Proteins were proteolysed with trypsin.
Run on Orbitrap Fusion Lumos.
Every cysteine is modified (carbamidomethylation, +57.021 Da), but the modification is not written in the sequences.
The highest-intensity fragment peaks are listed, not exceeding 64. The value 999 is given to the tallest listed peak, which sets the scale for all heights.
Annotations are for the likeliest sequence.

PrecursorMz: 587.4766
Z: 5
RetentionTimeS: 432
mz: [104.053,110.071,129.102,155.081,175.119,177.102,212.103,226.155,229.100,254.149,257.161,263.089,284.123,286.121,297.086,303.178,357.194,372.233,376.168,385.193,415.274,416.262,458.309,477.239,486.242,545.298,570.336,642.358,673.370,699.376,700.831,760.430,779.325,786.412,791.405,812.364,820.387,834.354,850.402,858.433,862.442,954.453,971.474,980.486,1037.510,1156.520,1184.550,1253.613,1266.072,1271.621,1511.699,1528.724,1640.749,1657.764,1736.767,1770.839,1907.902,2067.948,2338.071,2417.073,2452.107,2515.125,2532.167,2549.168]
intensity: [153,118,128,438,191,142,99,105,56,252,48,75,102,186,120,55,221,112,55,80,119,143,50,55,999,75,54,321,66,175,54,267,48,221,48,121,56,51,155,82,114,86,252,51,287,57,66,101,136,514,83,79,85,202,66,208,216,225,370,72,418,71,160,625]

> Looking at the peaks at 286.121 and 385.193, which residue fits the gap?
Taking the difference yields 99.072, in agreement with valine (V), residue mass 99.068.

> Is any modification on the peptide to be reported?
The answer is no.

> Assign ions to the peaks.
175.119 -> y1 +R, 303.178 -> y2 +Q, 416.262 -> y3 +L, 545.298 -> y4 +E, 642.358 -> y5 +P, 699.376 -> y6 +G, 786.412 -> y7 +S, 980.486 -> y9 +GH, 1037.510 -> y10 +G, 1271.621 -> y12 +PH, 700.831 -> y13++ +E, 1528.724 -> y14 +Q, 1657.764 -> y15 +E, 1770.839 -> y16 +I, 1907.902 -> y17 +H, 954.453 -> y17++, 2067.948 -> y18 +C, 2338.071 -> y21 +GNV, 2452.107 -> y22 +N, 2549.168 -> y23 +P, 850.402 -> y23+++, 229.100 -> b2 +MP, 286.121 -> b3 +G, 385.193 -> b4 +V, 1253.613 -> y12-H2O, 1511.699 -> y14-NH3, 1640.749 -> y15-NH3, 820.387 -> y15-H2O++, 2532.167 -> y23-NH3, 1266.072 -> y23-H2O++, 357.194 -> a4, 155.081 -> internal PG, 212.103 -> internal PN, 254.149 -> internal PGV, 284.123 -> internal GPE, 104.053 -> imm M, 110.071 -> imm H

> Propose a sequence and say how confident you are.
MPGVPNGNVCHIEQEPHGGHSGPELQR
P(correct): 0.99

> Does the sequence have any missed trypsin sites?
No.

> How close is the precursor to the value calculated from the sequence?
That is an error of +0.3 ppm, since the calculated m/z is 587.4764.

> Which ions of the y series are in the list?
y1, y2, y3, y4, y5, y6, y7, y9, y10, y12, y13, y14, y15, y16, y17, y18, y21, y22 and y23.